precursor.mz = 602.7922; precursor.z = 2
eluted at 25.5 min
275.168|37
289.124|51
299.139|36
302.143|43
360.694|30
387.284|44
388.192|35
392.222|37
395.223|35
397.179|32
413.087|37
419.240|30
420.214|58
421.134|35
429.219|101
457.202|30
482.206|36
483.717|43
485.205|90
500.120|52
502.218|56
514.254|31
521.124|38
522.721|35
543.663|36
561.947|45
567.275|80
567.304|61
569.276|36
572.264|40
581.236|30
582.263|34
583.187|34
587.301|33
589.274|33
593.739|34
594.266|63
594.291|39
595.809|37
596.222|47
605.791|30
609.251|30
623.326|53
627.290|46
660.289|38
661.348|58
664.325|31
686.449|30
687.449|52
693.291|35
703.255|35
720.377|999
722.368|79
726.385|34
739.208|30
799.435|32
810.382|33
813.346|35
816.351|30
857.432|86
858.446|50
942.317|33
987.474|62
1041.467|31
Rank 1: AFEHPGFIMR
Confidence in the match: confident
Competing matches: nothing close
Cleavages seen: 5 of 9
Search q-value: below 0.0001
Measured neutral mass: 1203.570 Da
Residues the ladder does not order: F2-E3, G6-F7, I8-R10
Assignments: y(6) at 720.377; y(7)++ at 429.219; b(4) at 485.205; y(7) at 857.432; y(9)++ at 567.275; y(5) at 623.326; y(2)-NH3 at 289.124; precursor-NH3++ at 594.291; b(5) at 582.263; y(6)++ at 360.694; y(3) at 419.240

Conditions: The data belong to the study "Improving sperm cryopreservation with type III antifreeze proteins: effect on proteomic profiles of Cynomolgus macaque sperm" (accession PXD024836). Conditions of this sample: organism: Macaca fascicularis; material: sperm. The protease here was trypsin. Mass spectrometer: timsTOF Pro.